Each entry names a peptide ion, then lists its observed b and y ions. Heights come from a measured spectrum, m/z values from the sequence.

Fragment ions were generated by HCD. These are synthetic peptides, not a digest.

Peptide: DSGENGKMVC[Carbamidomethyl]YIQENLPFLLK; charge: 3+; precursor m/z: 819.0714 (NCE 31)
<peaks>
147.113[21] (y1)
203.066[6] (b2)
260.197[22] (y2)
373.281[12] (y3)
389.130[10] (b4)
459.703[3] (b9²⁺)
503.173[6] (b5)
520.349[5] (y4)
539.718[12] (b10²⁺)
551.319[5] (y9²⁺)
617.402[100] (y5)
621.250[9] (b11²⁺)
688.290[6] (b7)
730.486[15] (y6)
806.343[5] (b14²⁺)
818.942[32] (y13²⁺)
844.529[39] (y7)
918.399[26] (b9)
919.906[9] (b16²⁺)
973.572[55] (y8)
1078.429[27] (b10)
1101.630[65] (y9)
1214.714[12] (y10)
1241.493[31] (b11)
1354.577[11] (b12)
1377.778[5] (y11)
</peaks>

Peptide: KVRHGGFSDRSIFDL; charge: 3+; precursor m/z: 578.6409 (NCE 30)
<peaks>
132.102[36] (y1)
228.171[1] (b2)
247.129[32] (y2)
261.169[3] (b4²⁺)
289.680[3] (b5²⁺)
318.190[3] (b6²⁺)
384.272[2] (b3)
391.725[9] (b7²⁺)
394.197[4] (y3)
435.241[3] (b8²⁺)
492.754[3] (b9²⁺)
521.331[2] (b4)
570.805[5] (b10²⁺)
614.321[7] (b11²⁺)
670.863[33] (b12²⁺)
744.397[52] (b13²⁺)
750.414[4] (y6)
753.876[9] (y13²⁺)
782.442[2] (b7)
801.910[100] (b14²⁺)
803.410[18] (y14²⁺)
865.441[2] (y7)
952.473[8] (y8)
</peaks>

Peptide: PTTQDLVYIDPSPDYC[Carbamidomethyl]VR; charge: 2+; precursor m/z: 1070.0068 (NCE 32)
<peaks>
175.119[5] (y1)
199.108[5] (b2)
274.187[1] (y2)
300.155[2] (b3)
428.214[10] (b4)
434.218[2] (y3)
543.241[24] (b5)
597.281[19] (y4)
656.325[13] (b6)
755.393[7] (b7)
809.361[5] (y6)
896.393[1] (y7)
918.457[3] (b8)
993.446[100] (y8)
1108.473[13] (y9)
1221.557[8] (y10)
1384.620[21] (y11)
1483.689[8] (y12)
1596.773[2] (y13)
1711.800[2] (y14)
</peaks>

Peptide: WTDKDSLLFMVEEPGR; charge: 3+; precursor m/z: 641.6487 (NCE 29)
<peaks>
165.100[6] (y3²⁺)
175.119[6] (y1)
288.134[2] (b2)
329.193[48] (y3)
343.677[3] (y6²⁺)
458.236[35] (y4)
480.245[8] (b8²⁺)
482.731[2] (y8²⁺)
553.779[14] (b9²⁺)
587.278[100] (y5)
646.283[3] (b5)
686.347[88] (y6)
733.315[3] (b6)
817.387[62] (y7)
818.406[22] (y14²⁺)
846.399[29] (b7)
846.403[29] (b14²⁺)
868.930[2] (y15²⁺)
959.483[48] (b8)
964.456[36] (y8)
1106.552[32] (b9)
1237.592[11] (b10)
</peaks>

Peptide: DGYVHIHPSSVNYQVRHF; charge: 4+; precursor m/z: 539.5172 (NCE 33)
<peaks>
166.086[98] (y1)
173.056[25] (b2)
279.661[5] (y4²⁺)
303.145[30] (y2)
336.119[57] (b3)
343.690[6] (y5²⁺)
411.698[11] (b7²⁺)
425.222[23] (y6²⁺)
435.187[4] (b4)
436.211[2] (b12³⁺)
445.226[100] (y11³⁺)
459.246[40] (y3)
482.243[20] (y7²⁺)
490.913[10] (y12³⁺)
503.741[8] (b9²⁺)
528.607[8] (y13³⁺)
531.778[13] (y8²⁺)
547.257[10] (b10²⁺)
558.315[80] (y4)
572.246[30] (b5)
574.294[54] (y14³⁺)
575.294[34] (y9²⁺)
596.791[10] (b11²⁺)
607.317[33] (y15³⁺)
618.308[6] (b16³⁺)
618.810[44] (y10²⁺)
653.812[28] (b12²⁺)
661.671[7] (y16³⁺)
667.336[86] (y11²⁺)
680.678[5] (y17³⁺)
685.330[26] (b6)
686.373[48] (y5)
735.865[30] (y12²⁺)
792.408[9] (y13²⁺)
822.389[21] (b7)
849.437[20] (y6)
860.937[3] (y14²⁺)
926.958[3] (b16²⁺)
963.480[22] (y7)
1062.548[3] (y8)
1149.580[4] (y9)
1236.612[2] (y10)
</peaks>

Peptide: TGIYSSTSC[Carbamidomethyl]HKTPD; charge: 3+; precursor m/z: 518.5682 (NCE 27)
<peaks>
134.045[3] (y1)
159.076[14] (b2)
231.098[39] (y2)
272.160[13] (b3)
332.145[5] (y3)
422.685[2] (y7²⁺)
460.240[2] (y4)
473.208[4] (y8²⁺)
516.724[12] (y9²⁺)
560.240[48] (y10²⁺)
597.299[3] (y5)
611.780[2] (b11²⁺)
641.772[100] (y11²⁺)
662.304[2] (b12²⁺)
698.314[22] (y12²⁺)
726.825[24] (y13²⁺)
757.330[2] (y6)
844.362[2] (y7)
945.409[2] (y8)
1032.442[2] (y9)
1119.474[3] (y10)
1222.552[1] (b11)
1282.537[1] (y11)
</peaks>

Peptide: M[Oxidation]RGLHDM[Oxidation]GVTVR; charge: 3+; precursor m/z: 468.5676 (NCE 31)
<peaks>
175.119[33] (y1)
274.187[7] (y2)
306.158[35] (b5²⁺)
339.684[1] (y6²⁺)
361.165[4] (b3)
363.671[92] (b6²⁺)
375.235[52] (y3)
397.197[5] (y7²⁺)
437.189[12] (b7²⁺)
474.249[37] (b4)
474.303[13] (y4)
515.234[7] (b9²⁺)
531.325[100] (y5)
550.779[7] (y10²⁺)
565.758[2] (b10²⁺)
611.308[16] (b5)
628.830[4] (y11²⁺)
678.360[20] (y6)
726.335[5] (b6)
793.387[20] (y7)
</peaks>

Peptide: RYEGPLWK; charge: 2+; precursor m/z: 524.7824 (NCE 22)
<peaks>
147.113[39] (y1)
333.192[36] (y2)
449.214[8] (b3)
451.730[9] (b7²⁺)
506.236[6] (b4)
600.350[26] (y5)
716.373[100] (b6)
902.452[77] (b7)
</peaks>

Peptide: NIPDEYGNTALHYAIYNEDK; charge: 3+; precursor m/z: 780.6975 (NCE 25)
<peaks>
147.113[1] (y1)
228.134[17] (b2)
262.140[3] (y2)
325.187[1] (b3)
391.182[1] (y3)
505.225[2] (y4)
569.257[1] (b5)
576.770[2] (y9²⁺)
633.312[1] (y10²⁺)
663.310[1] (b12²⁺)
668.289[5] (y5)
668.830[1] (y11²⁺)
719.354[1] (y12²⁺)
732.320[1] (b6)
776.376[1] (y13²⁺)
780.360[1] (b14²⁺)
781.373[3] (y6)
804.886[7] (y14²⁺)
852.410[4] (y7)
886.418[7] (y15²⁺)
950.939[9] (y16²⁺)
1008.453[9] (y17²⁺)
1015.473[4] (y8)
1039.976[1] (b18²⁺)
1056.979[100] (y18²⁺)
1152.532[3] (y9)
1265.616[1] (y10)
1336.653[1] (y11)
1437.701[1] (y12)
1551.744[1] (y13)
1608.765[1] (y14)
1771.829[1] (y15)
</peaks>

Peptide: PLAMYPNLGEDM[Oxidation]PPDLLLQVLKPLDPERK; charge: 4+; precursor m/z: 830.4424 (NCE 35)
<peaks>
147.113[5] (y1)
211.144[33] (b2)
282.181[39] (b3)
303.214[5] (y2)
413.222[25] (b4)
427.740[6] (y7²⁺)
491.788[5] (y8²⁺)
529.309[100] (y4)
576.285[38] (b5)
625.375[4] (y16³⁺)
644.336[4] (y5)
657.726[22] (y17³⁺)
673.338[4] (b6)
718.435[4] (y12²⁺)
787.381[19] (b7)
854.473[49] (y7)
889.033[3] (y15²⁺)
900.465[7] (b8)
937.559[20] (y16²⁺)
957.486[2] (b9)
982.568[11] (y8)
986.086[58] (y17²⁺)
1059.603[4] (y18²⁺)
1095.652[10] (y9)
1117.117[2] (y19²⁺)
1194.720[4] (y10)
1201.556[9] (b11)
1210.149[3] (y21²⁺)
1322.779[4] (y11)
1348.591[3] (b12)
</peaks>